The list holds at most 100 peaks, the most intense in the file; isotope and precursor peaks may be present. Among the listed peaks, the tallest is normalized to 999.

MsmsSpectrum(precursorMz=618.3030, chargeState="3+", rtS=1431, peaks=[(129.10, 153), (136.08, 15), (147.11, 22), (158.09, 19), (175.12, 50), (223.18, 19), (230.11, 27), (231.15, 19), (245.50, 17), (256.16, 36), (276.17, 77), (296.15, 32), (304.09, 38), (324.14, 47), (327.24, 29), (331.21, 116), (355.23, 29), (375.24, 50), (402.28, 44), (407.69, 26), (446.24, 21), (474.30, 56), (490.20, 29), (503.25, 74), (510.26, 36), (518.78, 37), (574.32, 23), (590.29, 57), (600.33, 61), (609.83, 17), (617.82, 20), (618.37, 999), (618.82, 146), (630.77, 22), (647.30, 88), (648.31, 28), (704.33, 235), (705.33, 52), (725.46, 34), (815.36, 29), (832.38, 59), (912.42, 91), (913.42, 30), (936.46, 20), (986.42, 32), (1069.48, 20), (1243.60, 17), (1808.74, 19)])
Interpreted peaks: [(175.12, "y1"), (331.21, "y3"), (446.24, "y4"), (503.25, "y5"), (590.29, "y6"), (647.30, "y7"), (704.33, "y8"), (832.38, "y9"), (276.17, "b2"), (375.24, "b3"), (474.30, "b4"), (158.09, "y1-NH3"), (815.36, "y9-NH3"), (407.69, "y9-H2O²⁺"), (986.42, "y11-NH3"), (630.77, "y13-H2O²⁺"), (230.11, "int TQ"), (327.24, "int KVV"), (705.33, "y8 M+1")]
What it could be:
- FKVVTQM[Oxidation]GNQGGSGDGVR (99%)
PTMs: oxidation on M7; Chemical formula: C76H125N25O27S; Matched intensity: 35%; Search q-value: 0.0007; Order not shown by the fragments: F1-K2, T5-N9, G16-V17

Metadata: The biological material was derived from Maribacter sp. MAR_2009_72. Experimental condition: strain: MAR_2009_72 (DSM 29384); material: cells; medium: HaHa_100V with 0.3 g/L casamino acids; treatment: galactose; dose: 2 g/L; time: harvest at OD600 0.25. Enzyme used for proteolysis: trypsin. Precursors were fragmented using HCD; instrument: Q Exactive HF.